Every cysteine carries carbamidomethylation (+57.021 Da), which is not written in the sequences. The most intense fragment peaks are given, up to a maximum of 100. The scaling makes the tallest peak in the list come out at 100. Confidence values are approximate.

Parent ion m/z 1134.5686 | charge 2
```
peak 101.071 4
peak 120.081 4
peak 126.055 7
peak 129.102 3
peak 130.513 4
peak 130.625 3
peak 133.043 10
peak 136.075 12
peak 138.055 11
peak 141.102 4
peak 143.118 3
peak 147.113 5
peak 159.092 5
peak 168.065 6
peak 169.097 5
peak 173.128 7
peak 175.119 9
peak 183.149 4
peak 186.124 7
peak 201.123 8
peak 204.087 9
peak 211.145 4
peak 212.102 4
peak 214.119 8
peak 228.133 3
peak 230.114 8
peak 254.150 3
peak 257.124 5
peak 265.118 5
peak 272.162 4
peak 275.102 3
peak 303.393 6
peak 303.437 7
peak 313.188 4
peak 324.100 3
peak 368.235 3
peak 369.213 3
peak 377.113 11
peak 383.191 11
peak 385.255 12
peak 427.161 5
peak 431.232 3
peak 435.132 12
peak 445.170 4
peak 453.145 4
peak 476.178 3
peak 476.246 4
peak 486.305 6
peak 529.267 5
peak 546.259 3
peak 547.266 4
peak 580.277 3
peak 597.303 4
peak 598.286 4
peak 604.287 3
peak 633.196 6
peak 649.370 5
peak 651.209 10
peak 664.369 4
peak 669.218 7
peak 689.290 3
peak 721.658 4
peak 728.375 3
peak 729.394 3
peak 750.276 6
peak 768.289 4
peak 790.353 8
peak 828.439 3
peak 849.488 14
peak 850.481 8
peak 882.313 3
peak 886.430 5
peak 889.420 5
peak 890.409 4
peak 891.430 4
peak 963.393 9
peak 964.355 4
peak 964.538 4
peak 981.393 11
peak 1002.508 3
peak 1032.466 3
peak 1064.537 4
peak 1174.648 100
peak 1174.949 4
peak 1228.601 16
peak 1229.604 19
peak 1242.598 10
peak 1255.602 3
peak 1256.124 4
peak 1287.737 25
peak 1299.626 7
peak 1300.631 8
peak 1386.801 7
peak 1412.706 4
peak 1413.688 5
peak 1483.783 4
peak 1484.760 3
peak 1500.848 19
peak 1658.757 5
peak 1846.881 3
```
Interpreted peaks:
y1	175.119
y3	385.255
y4	486.305
y5	649.370
y7	849.488
y10	1174.648
y11	1287.737
y12	1386.801
y13	1500.848
b3	453.145
b5	669.218
b6	768.289
b8	981.393
y3-NH3	368.235
b2-H2O	275.102
b3-H2O	435.132
b5-H2O	651.209
b6-H2O	750.276
b8-H2O	963.393
b8-NH3	964.355
a2	265.118
SI-CO internal	173.128
IP-CO internal	183.149
VN-CO internal	186.124
SI internal	201.123
IP internal	211.145
VN internal	214.119
VNV internal	313.188
YC internal	324.100
CTD internal	377.113
imm. C(cam)	133.043
imm. Y	136.075
Best candidate: EYCTDVNVIPIDSIYTPIR
Posterior probability: 99%
Not ruled out: none
Modified residues: only the fixed ones
Molecular formula: C101H158N24O33S
Calculated mass: 2267.1144 Da
Error: +3.6 ppm
Explained intensity: 51%
Backbone bonds with an ion: 11 of 18

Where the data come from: The proteins underwent trypsin digestion. Fragmentation was carried out by HCD.